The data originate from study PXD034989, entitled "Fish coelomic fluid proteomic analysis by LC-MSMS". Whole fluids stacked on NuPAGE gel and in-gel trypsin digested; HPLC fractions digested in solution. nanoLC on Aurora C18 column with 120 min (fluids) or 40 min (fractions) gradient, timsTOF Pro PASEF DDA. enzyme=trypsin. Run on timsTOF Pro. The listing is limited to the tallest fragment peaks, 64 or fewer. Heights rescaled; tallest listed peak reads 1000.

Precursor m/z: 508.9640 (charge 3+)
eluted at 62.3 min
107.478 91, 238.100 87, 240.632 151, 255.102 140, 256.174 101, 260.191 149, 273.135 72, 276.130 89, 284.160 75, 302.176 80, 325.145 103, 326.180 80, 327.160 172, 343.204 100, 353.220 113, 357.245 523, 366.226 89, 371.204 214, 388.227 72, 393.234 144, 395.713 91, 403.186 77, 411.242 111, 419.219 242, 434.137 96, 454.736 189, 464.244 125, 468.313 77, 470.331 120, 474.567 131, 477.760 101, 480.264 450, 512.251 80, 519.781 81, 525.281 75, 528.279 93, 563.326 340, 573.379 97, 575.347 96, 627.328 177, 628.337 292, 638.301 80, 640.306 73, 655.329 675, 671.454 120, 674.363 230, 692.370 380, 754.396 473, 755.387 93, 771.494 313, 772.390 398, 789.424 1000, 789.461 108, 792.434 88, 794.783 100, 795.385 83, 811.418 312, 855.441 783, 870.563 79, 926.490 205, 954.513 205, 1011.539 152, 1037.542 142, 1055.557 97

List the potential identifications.
* DRVHFVTVTLPLK (confidence 0.99)

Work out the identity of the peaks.
y3 +PLK 357.25; y4 +L 470.33; y7 +TVT 771.49; y8 +V 870.56; b3 +DRV 371.20; b5 +HF 655.33; b6 +V 754.40; b7 +T 855.44; b8 +V 954.51; b8++ 477.76; b9 +T 1055.56; b9++ 528.28; b5-NH3 638.30; b7-H2O++ 419.22; b9-H2O 1037.54; a3 343.20; int(RVH) 393.23

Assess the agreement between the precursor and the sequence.
With a calculated m/z of 508.9681, the error comes to -8.0 ppm.